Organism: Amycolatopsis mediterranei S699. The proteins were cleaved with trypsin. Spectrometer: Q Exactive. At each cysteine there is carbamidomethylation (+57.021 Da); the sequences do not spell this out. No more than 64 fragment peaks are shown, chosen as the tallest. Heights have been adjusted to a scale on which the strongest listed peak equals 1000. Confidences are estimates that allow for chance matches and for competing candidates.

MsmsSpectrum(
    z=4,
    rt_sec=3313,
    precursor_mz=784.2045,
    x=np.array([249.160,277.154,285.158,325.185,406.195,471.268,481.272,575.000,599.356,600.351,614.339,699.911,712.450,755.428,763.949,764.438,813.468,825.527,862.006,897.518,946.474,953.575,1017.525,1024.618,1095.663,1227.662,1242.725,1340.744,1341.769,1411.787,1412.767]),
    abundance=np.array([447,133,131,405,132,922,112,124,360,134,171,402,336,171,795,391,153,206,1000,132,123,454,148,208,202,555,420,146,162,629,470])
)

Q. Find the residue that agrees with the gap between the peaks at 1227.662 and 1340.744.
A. The match is leucine or isoleucine (L/I): gap 113.082, residue mass 113.084.

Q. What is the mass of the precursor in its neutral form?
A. Take the m/z, subtract 1.00728, multiply what remains by 4, and you get 3132.789 Da.

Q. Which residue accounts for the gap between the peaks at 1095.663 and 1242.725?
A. That is a gap of 147.062, so it matches phenylalanine (F) (residue mass 147.068).

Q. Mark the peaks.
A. 471.268 y_4 | 599.356 y_5 | 712.450 y_6 | 825.527 y_7 | 953.575 y_8 | 1024.618 y_9 | 1095.663 y_10 | 1242.725 y_11 | 1341.769 y_12 | 699.911 y_13^2 | 763.949 y_14^2 | 813.468 y_15^2 | 862.006 y_16^2 | 575.000 y_16^3 | 897.518 y_17^2 | 277.154 b_2 | 406.195 b_3 | 1017.525 b_8 | 1227.662 b_10 | 614.339 b_10^2 | 1340.744 b_11 | 1411.787 b_12 | 755.428 y_14-NH3^2 | 249.160 a_2 | 325.185 internal-PVQ | 481.272 internal-PVQGV

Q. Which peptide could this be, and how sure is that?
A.
#1 YLELLNRDPLLAPVQGVFAAQIIKPQAR, probability 0.99

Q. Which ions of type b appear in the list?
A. b2, b3, b8, b10, b11 and b12.

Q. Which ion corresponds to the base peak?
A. That's y_16^2 at m/z 862.006, in other words the last 16 residues (PVQGVFAAQIIKPQAR), charge 2+.

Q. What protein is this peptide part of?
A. Endonuclease NucS (nucS, A0A9R0UCV4), residues 163 to 190.

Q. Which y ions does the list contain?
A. y4, y5, y6, y7, y8, y9, y10, y11, y12, y13, y14, y15, y16 and y17.